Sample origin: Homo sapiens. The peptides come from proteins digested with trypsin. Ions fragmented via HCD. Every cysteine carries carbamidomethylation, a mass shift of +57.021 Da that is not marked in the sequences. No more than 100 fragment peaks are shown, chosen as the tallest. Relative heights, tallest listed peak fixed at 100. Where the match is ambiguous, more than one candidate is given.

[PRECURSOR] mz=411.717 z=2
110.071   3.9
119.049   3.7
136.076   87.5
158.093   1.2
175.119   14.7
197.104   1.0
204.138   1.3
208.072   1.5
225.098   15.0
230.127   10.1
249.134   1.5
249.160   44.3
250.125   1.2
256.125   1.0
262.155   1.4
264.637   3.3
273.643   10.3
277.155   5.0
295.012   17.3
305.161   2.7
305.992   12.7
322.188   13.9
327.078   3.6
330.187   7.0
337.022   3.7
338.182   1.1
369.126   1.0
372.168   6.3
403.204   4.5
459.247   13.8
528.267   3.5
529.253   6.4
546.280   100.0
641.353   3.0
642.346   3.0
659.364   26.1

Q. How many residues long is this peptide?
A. It has 6 residues.

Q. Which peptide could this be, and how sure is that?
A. YLSHFR, 99%

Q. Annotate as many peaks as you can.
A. imm. H (110.071), imm. Y (136.076), y1-NH3 (158.093), y1 (175.119), int SH-CO (197.104), int SH (225.098), a2 (249.160), y4-H2O++ (264.637), y4++ (273.643), b2 (277.155), y2-NH3 (305.161), y2 (322.188), y5++ (330.187), int LSH (338.182), int SHF (372.168), prec-NH3++ (403.204), y3 (459.247), y4-H2O (528.267), y4-NH3 (529.253), y4 (546.280), y5-H2O (641.353), y5 (659.364)